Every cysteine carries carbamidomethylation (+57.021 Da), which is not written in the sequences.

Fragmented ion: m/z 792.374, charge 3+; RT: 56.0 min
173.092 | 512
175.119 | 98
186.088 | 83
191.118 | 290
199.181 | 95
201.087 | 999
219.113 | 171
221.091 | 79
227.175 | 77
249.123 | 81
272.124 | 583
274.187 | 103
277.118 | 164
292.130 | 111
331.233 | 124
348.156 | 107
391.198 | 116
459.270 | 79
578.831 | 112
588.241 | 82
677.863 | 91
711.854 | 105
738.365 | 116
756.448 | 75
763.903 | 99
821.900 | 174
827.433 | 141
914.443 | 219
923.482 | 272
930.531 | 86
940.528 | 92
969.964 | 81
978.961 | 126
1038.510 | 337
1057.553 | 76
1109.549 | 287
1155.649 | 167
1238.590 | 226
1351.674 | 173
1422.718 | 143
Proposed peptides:
* AEAFEGQGYALEADGKYEDAIK | high
Modifications: none
Formula: C105H155N25O38
Monoisotopic mass: 2374.0965 Da
Cleavages seen: 13 of 21
Order taken from the database: A1-E2, G6-Q7, G8-Y9, G15-K16, Y17-D19, A20-K22
Interpreted peaks: b2 (201.087); b3 (272.124); a2 (173.092); y9 (1038.510); internal AF-CO (191.118); y10 (1109.549); y8 (923.482); y11 (1238.590); y17²⁺ (914.443); y15²⁺ (821.900); y12 (1351.674); internal AF (219.113); internal FE (277.118); y13 (1422.718); y18²⁺ (978.961); y3 (331.233); y6 (738.365); internal GYA (292.130); internal EAF (348.156); y13²⁺ (711.854); internal GQ (186.088); internal FE-CO (249.123); y18-H2O²⁺ (969.964); internal GY (221.091)

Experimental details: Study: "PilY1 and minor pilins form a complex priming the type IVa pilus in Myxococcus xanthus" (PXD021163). Source organism: Myxococcus xanthus DK 1622. Conditions of this sample: strain: DK1622 derivative. Cleaved with trypsin. Data were collected on Q Exactive.